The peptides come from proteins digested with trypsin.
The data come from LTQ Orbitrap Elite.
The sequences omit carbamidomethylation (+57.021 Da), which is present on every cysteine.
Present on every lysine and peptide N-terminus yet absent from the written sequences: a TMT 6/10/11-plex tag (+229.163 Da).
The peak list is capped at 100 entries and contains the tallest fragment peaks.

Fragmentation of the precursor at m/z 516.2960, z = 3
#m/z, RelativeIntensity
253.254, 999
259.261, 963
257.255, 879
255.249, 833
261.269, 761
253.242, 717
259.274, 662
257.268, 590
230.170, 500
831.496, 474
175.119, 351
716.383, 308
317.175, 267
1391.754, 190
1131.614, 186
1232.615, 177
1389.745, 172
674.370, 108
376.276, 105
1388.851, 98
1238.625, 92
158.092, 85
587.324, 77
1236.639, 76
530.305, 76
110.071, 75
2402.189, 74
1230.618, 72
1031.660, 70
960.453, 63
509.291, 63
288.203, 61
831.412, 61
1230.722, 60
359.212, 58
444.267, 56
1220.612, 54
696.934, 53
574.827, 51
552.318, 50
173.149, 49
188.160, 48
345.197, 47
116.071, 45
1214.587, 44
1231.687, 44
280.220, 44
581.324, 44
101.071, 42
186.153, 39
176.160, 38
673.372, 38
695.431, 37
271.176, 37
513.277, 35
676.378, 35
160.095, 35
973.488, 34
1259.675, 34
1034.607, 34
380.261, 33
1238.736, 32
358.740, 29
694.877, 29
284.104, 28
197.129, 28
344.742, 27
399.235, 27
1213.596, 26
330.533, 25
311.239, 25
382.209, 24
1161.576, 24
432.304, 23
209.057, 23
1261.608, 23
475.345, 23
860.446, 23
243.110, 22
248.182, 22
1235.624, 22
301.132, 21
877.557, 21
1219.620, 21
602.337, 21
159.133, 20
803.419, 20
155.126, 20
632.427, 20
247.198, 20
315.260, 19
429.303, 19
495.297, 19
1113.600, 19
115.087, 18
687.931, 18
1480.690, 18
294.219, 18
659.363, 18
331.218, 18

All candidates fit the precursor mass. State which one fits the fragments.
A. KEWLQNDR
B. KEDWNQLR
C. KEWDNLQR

KEDWNQLR (B).

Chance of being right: 99%
Matched peaks: 101.071 [Q immonium], 158.092 [y1-NH3], 175.119 [y1], 230.170 [whole tag], 271.176 [y2-NH3], 288.203 [y2], 294.219 [b1++], 358.740 [b2++], 399.235 [y3-NH3], 509.291 [b4++], 513.277 [y4-NH3], 530.305 [y4], 716.383 [y5], 831.412 [y6], 831.496 [b3], 960.453 [y7], 1113.600 [b5-H2O], 1131.614 [b5], 1231.687 [a6], 1259.675 [b6]